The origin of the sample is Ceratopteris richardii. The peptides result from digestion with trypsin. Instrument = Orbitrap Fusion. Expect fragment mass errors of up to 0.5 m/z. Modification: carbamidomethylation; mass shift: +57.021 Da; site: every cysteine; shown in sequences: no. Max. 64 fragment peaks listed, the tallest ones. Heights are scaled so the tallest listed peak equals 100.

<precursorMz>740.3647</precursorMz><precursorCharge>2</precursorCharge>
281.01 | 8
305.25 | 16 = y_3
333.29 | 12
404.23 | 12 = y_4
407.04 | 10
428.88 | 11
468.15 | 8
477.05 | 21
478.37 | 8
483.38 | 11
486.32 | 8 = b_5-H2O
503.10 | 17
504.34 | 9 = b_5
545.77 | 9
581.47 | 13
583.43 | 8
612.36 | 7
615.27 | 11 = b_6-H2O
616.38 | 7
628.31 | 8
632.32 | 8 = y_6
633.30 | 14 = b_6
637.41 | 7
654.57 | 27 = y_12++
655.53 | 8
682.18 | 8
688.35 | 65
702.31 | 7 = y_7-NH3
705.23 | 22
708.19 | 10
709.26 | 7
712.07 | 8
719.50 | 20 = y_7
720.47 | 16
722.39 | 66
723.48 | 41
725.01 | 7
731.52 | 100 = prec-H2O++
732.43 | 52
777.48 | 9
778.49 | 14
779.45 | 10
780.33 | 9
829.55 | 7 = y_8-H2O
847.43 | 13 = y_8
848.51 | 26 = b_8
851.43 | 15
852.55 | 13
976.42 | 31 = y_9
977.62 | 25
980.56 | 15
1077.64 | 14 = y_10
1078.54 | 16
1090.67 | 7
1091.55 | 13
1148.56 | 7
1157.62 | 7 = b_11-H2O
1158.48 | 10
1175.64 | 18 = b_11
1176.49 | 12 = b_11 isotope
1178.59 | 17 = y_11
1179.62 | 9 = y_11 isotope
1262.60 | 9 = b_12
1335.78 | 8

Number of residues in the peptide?
Its length is 14 residues.

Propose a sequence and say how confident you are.
#1 ATETTEQSDLVSAK, 0.99

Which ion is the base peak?
m/z 731.52 is assigned as prec-H2O++, that is, the whole peptide after loss of water.

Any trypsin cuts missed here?
There are none.